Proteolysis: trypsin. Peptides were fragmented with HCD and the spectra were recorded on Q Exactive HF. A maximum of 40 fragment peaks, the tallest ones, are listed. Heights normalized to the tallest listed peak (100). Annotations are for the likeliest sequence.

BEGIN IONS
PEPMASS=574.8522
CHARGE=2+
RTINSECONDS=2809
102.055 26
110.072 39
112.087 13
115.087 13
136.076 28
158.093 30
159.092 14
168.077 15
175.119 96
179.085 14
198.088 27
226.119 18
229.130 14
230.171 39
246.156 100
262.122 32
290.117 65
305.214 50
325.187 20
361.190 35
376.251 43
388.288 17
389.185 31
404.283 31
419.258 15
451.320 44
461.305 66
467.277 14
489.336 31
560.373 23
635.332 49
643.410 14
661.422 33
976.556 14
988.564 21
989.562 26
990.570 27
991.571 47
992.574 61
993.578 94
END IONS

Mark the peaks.
175.119 = y1 +R, 246.156 = y2 +A, 376.251 = b1 +(tmtpro)-A, 489.336 = b2 +L, 560.373 = b3 +A, 661.422 = b4 +T, 158.093 = y1-NH3, 229.130 = y2-NH3, 643.410 = b4-H2O, 102.055 = imm(E), 112.087 = imm(R-NH3), 305.214 = whole tag

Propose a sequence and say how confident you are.
(tmtpro)-ALATIEAR
ID confidence: 99%

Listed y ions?
y1 and y2.

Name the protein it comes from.
Phototropic-responsive NPH3 family protein NPY5 (NPY5, Q0WL52), residues 231 to 238; number of other genes with the same peptide: 2.

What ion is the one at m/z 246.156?
The identity of the m/z 246.156 peak is y2: the last 2 residues (AR), charge 1+.